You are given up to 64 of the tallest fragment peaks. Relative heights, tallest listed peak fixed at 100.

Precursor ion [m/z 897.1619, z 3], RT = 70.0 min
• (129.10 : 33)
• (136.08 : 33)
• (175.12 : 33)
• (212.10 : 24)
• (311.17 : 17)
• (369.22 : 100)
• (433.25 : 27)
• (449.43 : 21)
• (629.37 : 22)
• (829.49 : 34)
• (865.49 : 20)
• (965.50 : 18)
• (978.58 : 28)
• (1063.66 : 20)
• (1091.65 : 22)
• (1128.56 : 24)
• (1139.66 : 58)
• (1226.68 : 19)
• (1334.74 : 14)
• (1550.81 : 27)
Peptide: (+57.02)-VEVRPQVLIQDESPNVTVFIPPR
P(correct): 30%
Precursor neutral mass: 2688.464 Da
Explained peaks:
129.10 → a1
175.12 → y1
212.10 → int(PN)
311.17 → b5-NH3^2+
369.22 → y3
433.25 → b7^2+
629.37 → y5
829.49 → y7
865.49 → b7
978.58 → b8
1063.66 → a9
1091.65 → b9
1139.66 → y10
1226.68 → y11
1334.74 → b11
1550.81 → b13

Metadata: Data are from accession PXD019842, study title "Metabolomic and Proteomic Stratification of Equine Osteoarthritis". The sample was sourced from Equus caballus. Experimental condition: material: synovial fluid; extract: ProteoMiner depleted. Digestion of the proteins employed trypsin. Note that the instrument was Q Exactive.